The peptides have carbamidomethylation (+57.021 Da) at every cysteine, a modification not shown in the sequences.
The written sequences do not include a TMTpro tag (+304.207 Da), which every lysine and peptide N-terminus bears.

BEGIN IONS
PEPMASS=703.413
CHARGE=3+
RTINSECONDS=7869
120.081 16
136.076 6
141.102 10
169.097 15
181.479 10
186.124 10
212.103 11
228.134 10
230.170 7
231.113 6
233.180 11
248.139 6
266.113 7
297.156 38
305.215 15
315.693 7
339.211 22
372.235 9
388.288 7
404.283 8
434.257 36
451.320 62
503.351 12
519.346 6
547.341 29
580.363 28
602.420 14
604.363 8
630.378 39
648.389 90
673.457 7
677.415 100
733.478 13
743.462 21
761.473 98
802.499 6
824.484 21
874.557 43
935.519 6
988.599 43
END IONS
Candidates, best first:
* EITIINPAQFPEK | secure, 99%
Elemental formula: C85[13C]14H160N18[15N]4O27; Calculated mass: 2107.2174 Da; Share of listed intensity explained: 84%; Protein: Translation factor Guf1, mitochondrial (Guf1, Q8C3X4); Taxon: Mus musculus
Peak annotations: 677.415 is y3 | 761.473 is b4 | 648.389 is b3 | 451.320 is y1 | 988.599 is b6 | 874.557 is b5 | 630.378 is b3-18 | 297.156 is int(PAQ) | 434.257 is b1 | 547.341 is b2 | 580.363 is y2 | 339.211 is y3^2 | 824.484 is y4 | 743.462 is b4-18 | 120.081 is imm. F | 305.215 is whole tag | 169.097 is int(PA) | 733.478 is a4 | 212.103 is int(NP) | 141.102 is int(PA-28) | 228.134 is int(IN) | 935.519 is y5-17 | 519.346 is a2

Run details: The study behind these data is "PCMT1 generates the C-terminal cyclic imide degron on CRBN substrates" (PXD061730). Organisms in this study: Homo sapiens and Mus musculus. The study tests whether the enzyme PCMT1 forms the C-terminal cyclic imide degron recognised by cereblon (CRBN), and how PCMT1 and CRBN regulate substrates such as GLUL and PPA1. The deposited runs are high-pH fractions of one TMT-multiplexed proteome of hippocampus from wild-type and Crbn knockout mice, with 4 mice per genotype. Sample details: run type: fraction series; material: hippocampus; tmt channels: wild type and Crbn knockout mice (4 each); fraction: 14. Digestion of the proteins employed trypsin. Instrument: Orbitrap Eclipse, HCD.